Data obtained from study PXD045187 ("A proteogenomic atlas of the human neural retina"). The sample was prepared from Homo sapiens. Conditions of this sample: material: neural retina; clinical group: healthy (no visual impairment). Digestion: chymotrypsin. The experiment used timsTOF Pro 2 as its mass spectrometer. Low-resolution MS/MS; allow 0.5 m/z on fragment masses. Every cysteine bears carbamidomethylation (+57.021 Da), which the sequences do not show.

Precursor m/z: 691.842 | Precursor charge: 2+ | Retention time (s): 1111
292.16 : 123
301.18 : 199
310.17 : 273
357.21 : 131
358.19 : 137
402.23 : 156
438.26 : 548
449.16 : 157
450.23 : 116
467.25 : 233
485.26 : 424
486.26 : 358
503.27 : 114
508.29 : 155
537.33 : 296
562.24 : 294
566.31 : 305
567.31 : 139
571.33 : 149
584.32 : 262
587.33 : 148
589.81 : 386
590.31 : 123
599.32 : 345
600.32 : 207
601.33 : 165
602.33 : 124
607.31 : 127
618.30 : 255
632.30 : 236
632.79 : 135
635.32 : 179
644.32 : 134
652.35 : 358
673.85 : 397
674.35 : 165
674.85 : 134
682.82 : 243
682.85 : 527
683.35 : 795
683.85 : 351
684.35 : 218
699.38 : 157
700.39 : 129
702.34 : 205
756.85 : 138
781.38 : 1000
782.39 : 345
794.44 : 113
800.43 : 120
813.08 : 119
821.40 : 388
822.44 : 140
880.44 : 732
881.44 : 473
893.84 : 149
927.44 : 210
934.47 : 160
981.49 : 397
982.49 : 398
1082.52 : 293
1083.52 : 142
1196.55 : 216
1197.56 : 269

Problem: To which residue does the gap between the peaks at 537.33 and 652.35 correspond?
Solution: The spacing comes out at 115.02. That corresponds to aspartate (D), residue mass 115.03.

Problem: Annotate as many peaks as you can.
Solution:
310.17  y(2)
438.26  y(3)
537.33  y(4)
652.35  y(5)
781.38  y(6)
880.44  y(7)
981.49  y(8)
1082.52  y(9)
1196.55  y(10)
301.18  b(3)
402.23  b(4)
503.27  b(5)
292.16  y(2)-H2O
635.32  y(5)-NH3
485.26  b(5)-H2O
584.32  b(6)-H2O
927.44  b(9)-H2O
682.85  precursor-H2O 2+
782.39  y(6) isotope
881.44  y(7) isotope
1083.52  y(9) isotope

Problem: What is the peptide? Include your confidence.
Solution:
1. SVNTTVEDVKQY (near certain)